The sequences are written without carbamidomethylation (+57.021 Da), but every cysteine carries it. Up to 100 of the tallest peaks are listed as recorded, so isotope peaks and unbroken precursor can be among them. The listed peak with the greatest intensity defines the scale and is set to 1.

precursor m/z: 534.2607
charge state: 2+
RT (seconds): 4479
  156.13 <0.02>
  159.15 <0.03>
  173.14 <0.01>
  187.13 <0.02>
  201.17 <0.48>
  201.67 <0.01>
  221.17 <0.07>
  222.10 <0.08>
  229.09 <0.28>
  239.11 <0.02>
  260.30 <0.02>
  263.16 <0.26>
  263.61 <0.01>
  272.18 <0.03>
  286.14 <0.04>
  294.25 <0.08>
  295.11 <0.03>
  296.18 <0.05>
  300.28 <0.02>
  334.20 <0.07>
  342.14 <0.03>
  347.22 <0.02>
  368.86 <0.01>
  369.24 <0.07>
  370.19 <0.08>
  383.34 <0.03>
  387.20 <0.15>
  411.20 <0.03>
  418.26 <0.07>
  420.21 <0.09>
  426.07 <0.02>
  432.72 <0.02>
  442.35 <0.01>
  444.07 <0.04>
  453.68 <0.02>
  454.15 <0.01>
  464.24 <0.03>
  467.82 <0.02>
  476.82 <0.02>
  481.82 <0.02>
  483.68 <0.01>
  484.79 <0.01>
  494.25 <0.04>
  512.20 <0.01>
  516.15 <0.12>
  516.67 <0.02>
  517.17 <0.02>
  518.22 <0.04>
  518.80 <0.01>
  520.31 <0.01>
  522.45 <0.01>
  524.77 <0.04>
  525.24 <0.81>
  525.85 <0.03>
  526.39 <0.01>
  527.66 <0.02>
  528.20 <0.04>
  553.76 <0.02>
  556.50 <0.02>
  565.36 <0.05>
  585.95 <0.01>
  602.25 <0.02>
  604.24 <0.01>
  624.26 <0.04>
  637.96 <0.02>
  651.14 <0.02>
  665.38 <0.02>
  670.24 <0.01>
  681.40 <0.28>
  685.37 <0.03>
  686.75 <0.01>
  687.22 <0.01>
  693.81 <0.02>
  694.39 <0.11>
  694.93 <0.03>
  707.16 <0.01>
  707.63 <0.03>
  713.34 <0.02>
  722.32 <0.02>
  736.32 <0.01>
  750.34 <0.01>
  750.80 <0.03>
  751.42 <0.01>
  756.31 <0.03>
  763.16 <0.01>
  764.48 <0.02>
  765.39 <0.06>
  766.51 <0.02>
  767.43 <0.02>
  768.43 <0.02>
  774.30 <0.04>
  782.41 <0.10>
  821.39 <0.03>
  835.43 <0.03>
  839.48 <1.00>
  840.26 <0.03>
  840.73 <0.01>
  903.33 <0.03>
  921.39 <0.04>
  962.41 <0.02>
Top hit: DIGTGCGLFK
Probability correct: 0.99
PTMs: only the fixed ones; Chemical formula: C46H74N12O15S; Precursor error: -4.6 ppm; Bond coverage: 8 of 9; Source protein: T-complex protein 1 subunit gamma (AB1Y20_007381, A0AB34IXD6); Neutral mass: 1066.507 Da; Order not shown by the fragments: G7-L8
Fragment annotation: 201.17 is a2; 229.09 is b2; 286.14 is b3; 294.25 is y2; 369.24 is b4-18; 370.19 is b4-17; 387.20 is b4; 420.21 is y8^2; 464.24 is y4; 476.82 is y9^2; 525.24 is precursor-18^2; 624.26 is y5; 681.40 is y6; 756.31 is b8-18; 764.48 is y7-18; 765.39 is y7-17; 766.51 is y7-17+i; 774.30 is b8; 782.41 is y7; 821.39 is y8-18; 839.48 is y8; 903.33 is b9-18; 921.39 is b9

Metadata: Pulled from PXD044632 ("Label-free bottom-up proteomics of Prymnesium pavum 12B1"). Sampled organism(s): Prymnesium parvum. Recorded for this sample: strain: 12B1; material: lyophilized cell pellet; extract: tryptic peptides (urea/SDS lysate). Enzymatic digestion was performed using trypsin. Fragmentation: CID; instrument: Orbitrap Fusion. Fragment m/z values are accurate only to about 0.5.